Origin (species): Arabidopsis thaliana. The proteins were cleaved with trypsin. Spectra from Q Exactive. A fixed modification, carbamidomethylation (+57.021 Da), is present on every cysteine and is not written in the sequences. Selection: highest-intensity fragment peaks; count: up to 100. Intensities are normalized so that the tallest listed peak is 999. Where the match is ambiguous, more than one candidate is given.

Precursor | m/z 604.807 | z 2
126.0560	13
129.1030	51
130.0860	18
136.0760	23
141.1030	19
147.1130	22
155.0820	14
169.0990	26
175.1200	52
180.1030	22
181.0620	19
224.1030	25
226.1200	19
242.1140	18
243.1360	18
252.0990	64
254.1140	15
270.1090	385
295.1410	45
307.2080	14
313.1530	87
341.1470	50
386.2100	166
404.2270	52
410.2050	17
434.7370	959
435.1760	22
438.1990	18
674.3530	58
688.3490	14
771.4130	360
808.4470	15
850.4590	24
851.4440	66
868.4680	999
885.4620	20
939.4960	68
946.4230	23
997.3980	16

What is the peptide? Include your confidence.
DGPAPPGNVGATR, almost certain, 99%

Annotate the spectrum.
internal PA-CO 141.10
internal GP 155.08
internal PA 169.10
y1+ 175.12
internal GPA 226.12
a3+ 242.11
b3-H2O+ 252.10
b3+ 270.11
a4+ 313.15
b4+ 341.15
y8++ 386.21
y4+ 404.23
a5+ 410.21
y9++ 434.74
b5+ 438.20
y7+ 674.35
y8+ 771.41
y9-H2O+ 850.46
y9-NH3+ 851.44
y9+ 868.47
y10+ 939.50

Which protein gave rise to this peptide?
Universal stress protein PHOS34 (PHOS34, Q8L4N1), residues 210 to 222 (shared; other genes: 1).